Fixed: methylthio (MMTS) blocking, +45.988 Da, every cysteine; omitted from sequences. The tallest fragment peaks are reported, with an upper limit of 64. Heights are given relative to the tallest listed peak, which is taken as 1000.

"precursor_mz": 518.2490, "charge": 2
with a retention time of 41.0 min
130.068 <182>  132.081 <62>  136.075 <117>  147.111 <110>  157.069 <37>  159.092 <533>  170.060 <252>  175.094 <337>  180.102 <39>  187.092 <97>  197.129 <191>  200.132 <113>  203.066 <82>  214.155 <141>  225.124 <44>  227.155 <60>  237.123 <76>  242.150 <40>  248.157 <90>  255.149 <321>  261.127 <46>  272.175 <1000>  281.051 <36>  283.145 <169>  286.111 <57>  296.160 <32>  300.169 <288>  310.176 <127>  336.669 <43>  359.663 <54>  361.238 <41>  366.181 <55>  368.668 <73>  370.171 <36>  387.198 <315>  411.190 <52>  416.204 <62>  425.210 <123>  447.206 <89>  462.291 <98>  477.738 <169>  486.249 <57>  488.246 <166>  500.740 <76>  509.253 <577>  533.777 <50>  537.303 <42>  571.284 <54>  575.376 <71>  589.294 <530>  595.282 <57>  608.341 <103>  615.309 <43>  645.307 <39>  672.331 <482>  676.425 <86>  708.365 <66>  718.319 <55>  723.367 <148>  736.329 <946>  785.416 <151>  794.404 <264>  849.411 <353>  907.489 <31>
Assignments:
ion	m/z
immonium W	159.092
internal-LM(ox)	261.127
a2	272.175
b2	300.169
y6-CH4SO++	336.669
y6-H2O++	359.663
y6++	368.668
y3-NH3	370.171
y3	387.198
y7-H2O++	416.204
y7++	425.210
b3	447.206
prec-CH4SO++	486.249
y4	488.246
y5-H2O	571.284
y5	589.294
y6-CH4SO	672.331
y6-H2O	718.319
y6	736.329
y7-CH4SO	785.416
y7	849.411
Best hit: WLM(ox)TTPDR
Match confidence: very strong, 98%
PTMs: oxidation on M3 | Theoretical neutral mass: 1034.4855 Da | Explained intensity: 53% | Bond coverage: 5 of 7 | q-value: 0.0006 | Measured neutral mass: 1034.483 Da | Order not shown by the fragments: P6-R8

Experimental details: Proteolytic enzyme: trypsin. Recorded on LTQ Orbitrap Elite.